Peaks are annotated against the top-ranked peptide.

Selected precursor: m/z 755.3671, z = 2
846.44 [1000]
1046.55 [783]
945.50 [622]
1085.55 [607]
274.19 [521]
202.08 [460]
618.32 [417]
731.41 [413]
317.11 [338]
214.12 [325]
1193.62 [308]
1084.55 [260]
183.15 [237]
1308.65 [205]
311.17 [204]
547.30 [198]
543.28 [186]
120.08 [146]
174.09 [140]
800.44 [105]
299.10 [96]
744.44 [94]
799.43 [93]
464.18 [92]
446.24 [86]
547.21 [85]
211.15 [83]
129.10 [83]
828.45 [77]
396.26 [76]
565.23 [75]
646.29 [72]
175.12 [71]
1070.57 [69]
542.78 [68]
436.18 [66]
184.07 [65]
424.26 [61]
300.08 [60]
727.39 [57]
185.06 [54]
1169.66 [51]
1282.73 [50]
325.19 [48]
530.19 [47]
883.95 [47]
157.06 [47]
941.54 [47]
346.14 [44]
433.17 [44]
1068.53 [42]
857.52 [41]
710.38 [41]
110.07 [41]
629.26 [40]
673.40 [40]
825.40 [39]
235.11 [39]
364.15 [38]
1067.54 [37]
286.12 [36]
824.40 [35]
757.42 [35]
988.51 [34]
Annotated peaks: y1 +R 175.12; y2 +V 274.19; y4 +GD 446.24; y6 +AT 618.32; y7 +L 731.41; y8 +D 846.44; y9 +V 945.50; y10 +T 1046.55; y11 +F 1193.62; y12 +D 1308.65; b2 +NS 202.08; b3 +D 317.11; b4 +F 464.18; b5 +T 565.23; b2-H2O 184.07; b2-NH3 185.06; b3-H2O 299.10; b3-NH3 300.08; b6-H2O 646.29; a2 174.09; a4 436.18; int DFT-H2O 346.14; int DFT 364.15; imm(F) 120.08
Leading candidate: NSDFTVDLATGDVR (very high, 99%)
Modifications: none | Chemical formula: C63H100N18O25 | Monoisotopic mass: 1508.7107 Da | Precursor error: +5.9 ppm | Intensity explained: 62% | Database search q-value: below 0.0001 | Protein: Glucose-1-phosphate cytidylyl-transferase (DVU_0072, Q72FZ1) | Residues: 71-84 | Neutral mass: 1508.720 Da | Order taken from the database: N1-S2, A9-T10, G11-D12
Another precursor seems to contribute: VNPIPGMPVNIDNK [z=2] - b2 214.12; b3 311.17; b4 424.26; y7 799.43; y10 1084.55

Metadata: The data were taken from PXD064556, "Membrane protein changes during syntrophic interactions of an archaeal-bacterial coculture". The study covers Nitratidesulfovibrio vulgaris str. Hildenborough and Methanococcus maripaludis S2. Conditions of this sample: material: whole cells; medium: CCMA medium, anaerobic, 37 °C; time: stationary phase. The digestion used trypsin. Tandem mass spectra were obtained on Orbitrap Exploris 480 by means of HCD fragmentation.